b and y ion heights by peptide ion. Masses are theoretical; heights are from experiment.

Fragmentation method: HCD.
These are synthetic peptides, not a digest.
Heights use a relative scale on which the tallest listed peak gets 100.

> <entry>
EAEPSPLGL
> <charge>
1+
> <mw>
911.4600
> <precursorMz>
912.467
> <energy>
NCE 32
MZ	Int. [%]	Ion
189.123	2	y2
201.087	4	b2
302.207	6	y3
330.130	7	b3
399.260	100	y4
427.182	1	b4
486.292	10	y5
514.214	2	b5
583.345	48	y6
712.388	2	y7
724.351	5	b7

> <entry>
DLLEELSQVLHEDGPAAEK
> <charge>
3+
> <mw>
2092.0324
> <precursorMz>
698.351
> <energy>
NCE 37
MZ	Int. [%]	Ion
147.113	22	y1
229.118	100	b2
258.145	20	y5(2+)
276.155	18	y2
342.202	17	b3
347.193	21	y3
418.230	4	y4
471.245	6	b4
477.220	15	y9(2+)
515.282	8	y5
533.762	4	y10(2+)
572.304	51	y6
583.296	6	y11(2+)
600.288	3	b5
647.325	2	y12(2+)
687.331	23	y7
690.841	20	y13(2+)
747.383	11	y14(2+)
811.905	10	y15(2+)
816.373	25	y8
876.426	11	y16(2+)
932.968	4	y17(2+)
953.432	54	y9
1066.516	32	y10
1165.585	13	y11
1293.643	5	y12
1380.675	8	y13

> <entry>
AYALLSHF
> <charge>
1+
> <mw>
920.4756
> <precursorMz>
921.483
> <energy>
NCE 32
MZ	Int. [%]	Ion
235.108	21	b2
303.145	100	y2
306.145	84	b3
390.177	62	y3
419.229	33	b4
503.261	26	y4
532.313	12	b5
616.345	8	y5
619.345	5	b6
687.382	11	y6
756.404	12	b7

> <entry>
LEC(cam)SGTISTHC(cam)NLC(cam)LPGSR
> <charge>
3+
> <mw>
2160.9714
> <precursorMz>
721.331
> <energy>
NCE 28
MZ	Int. [%]	Ion
175.119	2	y1
243.134	42	b2
319.172	1	y3
403.165	14	b3
416.225	28	y4
490.197	2	b4
529.309	8	y5
607.282	9	y10(2+)
657.806	6	y11(2+)
680.785	1	b12(2+)
689.340	13	y6
701.322	22	y12(2+)
757.864	15	y13(2+)
802.424	4	y7
808.388	13	y14(2+)
836.898	40	y15(2+)
880.414	57	y16(2+)
916.467	5	y8
960.430	100	y17(2+)
1024.951	14	y18(2+)
1076.498	8	y9
1213.557	5	y10
1314.604	2	y11
1401.636	4	y12

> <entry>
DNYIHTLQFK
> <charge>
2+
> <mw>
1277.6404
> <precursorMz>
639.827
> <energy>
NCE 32
MZ	Int. [%]	Ion
147.113	19	y1
230.077	100	b2
294.181	30	y2
387.219	24	y6(2+)
393.140	49	b3
422.240	12	y3
443.761	7	y7(2+)
506.225	5	b4
525.293	12	y8(2+)
535.324	19	y4
582.314	9	y9(2+)
636.372	38	y5
643.283	11	b5
744.331	10	b6
773.430	83	y6
857.415	7	b7
886.515	29	y7
985.474	11	b8
1049.578	8	y8
1132.542	3	b9

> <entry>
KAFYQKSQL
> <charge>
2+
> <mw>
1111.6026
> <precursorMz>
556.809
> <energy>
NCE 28
MZ	Int. [%]	Ion
132.102	10	y1
200.139	48	b2
260.160	21	y2
347.208	42	b3
427.232	10	b7(2+)
457.243	4	y7(2+)
475.287	60	y4
491.261	65	b8(2+)
510.271	31	b4
603.346	42	y5
638.330	48	b5
766.425	100	b6
853.457	29	b7
913.478	90	y7
984.515	75	y8

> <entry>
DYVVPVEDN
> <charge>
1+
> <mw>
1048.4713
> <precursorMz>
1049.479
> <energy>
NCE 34
MZ	Int. [%]	Ion
133.061	20	y1
248.088	11	y2
279.098	89	b2
377.130	23	y3
378.166	62	b3
476.199	6	y4
477.234	4	b4
573.251	100	y5
574.287	3	b5
672.320	9	y6

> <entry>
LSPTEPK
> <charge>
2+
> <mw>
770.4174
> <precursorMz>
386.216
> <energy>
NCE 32
MZ	Int. [%]	Ion
147.113	9	y1
201.123	28	b2
244.166	100	y2
286.158	68	y5(2+)
329.674	2	y6(2+)
373.208	6	y3
474.256	26	y4
571.309	64	y5
658.341	18	y6

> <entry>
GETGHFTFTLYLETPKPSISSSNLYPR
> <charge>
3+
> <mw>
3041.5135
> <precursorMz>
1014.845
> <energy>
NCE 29
MZ	Int. [%]	Ion
175.119	2	y1
187.071	4	b2
272.172	8	y2
288.119	2	b3
345.140	1	b4
435.235	2	y3
482.199	30	b5
546.261	4	b10(2+)
548.319	4	y4
610.817	13	y11(2+)
627.793	6	b11(2+)
629.268	27	b6
662.362	2	y5
674.865	7	y12(2+)
684.335	4	b12(2+)
723.391	23	y13(2+)
730.315	11	b7
748.856	2	b13(2+)
749.394	4	y6
773.915	17	y14(2+)
799.380	2	b14(2+)
836.426	5	y7
838.436	4	y15(2+)
877.384	7	b8
894.978	5	y16(2+)
923.458	14	y8
976.510	8	y17(2+)
978.432	7	b9
1033.052	3	y18(2+)
1036.542	4	y9
1083.576	10	y19(2+)
1091.516	17	b10
1123.574	6	y10
1157.110	11	y20(2+)
1207.634	32	y21(2+)
1220.627	100	y11
1254.579	18	b11
1281.168	36	y22(2+)
1348.722	6	y12
1349.697	9	y23(2+)
1367.663	7	b12
1378.208	3	y24(2+)
1445.775	41	y13
1496.706	8	b13
1546.822	9	y14
1597.753	14	b14
1675.865	6	y15
1788.949	3	y16

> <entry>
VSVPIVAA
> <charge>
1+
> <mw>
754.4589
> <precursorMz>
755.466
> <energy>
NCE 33
MZ	Int. [%]	Ion
161.092	5	y2
187.108	5	b2
260.160	33	y3
286.176	7	b3
373.245	2	y4
383.229	18	b4
470.297	100	y5
496.313	21	b5
569.366	6	y6
595.381	3	b6